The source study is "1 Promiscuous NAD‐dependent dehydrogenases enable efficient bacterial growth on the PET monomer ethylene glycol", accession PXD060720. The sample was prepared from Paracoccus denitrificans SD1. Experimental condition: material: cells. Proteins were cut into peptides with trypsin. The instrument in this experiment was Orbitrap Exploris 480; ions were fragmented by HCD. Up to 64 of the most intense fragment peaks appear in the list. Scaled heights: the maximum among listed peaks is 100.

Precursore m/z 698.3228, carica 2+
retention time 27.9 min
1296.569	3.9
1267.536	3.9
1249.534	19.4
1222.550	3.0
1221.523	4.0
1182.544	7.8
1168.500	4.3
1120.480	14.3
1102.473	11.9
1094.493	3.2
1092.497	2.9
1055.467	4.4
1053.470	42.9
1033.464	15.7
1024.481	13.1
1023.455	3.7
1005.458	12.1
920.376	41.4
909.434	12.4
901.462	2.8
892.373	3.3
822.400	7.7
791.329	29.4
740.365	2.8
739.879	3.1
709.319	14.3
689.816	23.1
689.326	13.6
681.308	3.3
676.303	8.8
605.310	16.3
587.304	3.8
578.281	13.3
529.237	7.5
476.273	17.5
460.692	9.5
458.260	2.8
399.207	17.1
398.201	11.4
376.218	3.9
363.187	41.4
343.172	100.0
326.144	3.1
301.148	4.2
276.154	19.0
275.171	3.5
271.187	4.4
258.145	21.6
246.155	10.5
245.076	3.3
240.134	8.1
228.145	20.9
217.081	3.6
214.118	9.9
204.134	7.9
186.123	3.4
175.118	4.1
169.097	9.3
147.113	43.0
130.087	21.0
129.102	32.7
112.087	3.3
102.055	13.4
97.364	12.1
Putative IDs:
1) RAN[Deamidated]GEFDELSEK	99%
Modifications: deamidation on N3; Precursor mass error: -0.2 ppm; Intensity explained: 75%; Bond coverage: 9 of 11; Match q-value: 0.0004; Protein match: DUF485 domain-containing protein (Pden_4212, A1B9T2); Organism: Paracoccus denitrificans; Measured neutral mass: 1394.631 Da; Order not fixed by the main ion series: R1-A2, G4-E5
Peaks accounted for: 102.055 (immonium E) | 112.087 (immonium R-NH3) | 129.102 (y(1)-H2O) | 130.087 (y(1)-NH3) | 147.113 (y(1)) | 217.081 (SE internal) | 228.145 (b(2)) | 245.076 (DE internal) | 258.145 (y(2)-H2O) | 276.154 (y(2)) | 326.144 (b(3)-NH3) | 343.172 (b(3)) | 363.187 (y(3)) | 458.260 (y(4)-H2O) | 460.692 (b(8)++) | 476.273 (y(4)) | 529.237 (b(5)) | 587.304 (y(5)-H2O) | 605.310 (y(5)) | 676.303 (b(6)) | 689.326 (parent-H2O++) | 689.816 (parent-NH3++) | 791.329 (b(7)) | 892.373 (a(8)) | 920.376 (b(8)) | 1005.458 (a(9)) | 1033.464 (b(9)) | 1053.470 (y(9)) | 1092.497 (a(10)) | 1102.473 (b(10)-H2O) | 1120.480 (b(10)) | 1168.500 (y(10)) | 1221.523 (y(11)-H2O) | 1249.534 (b(11))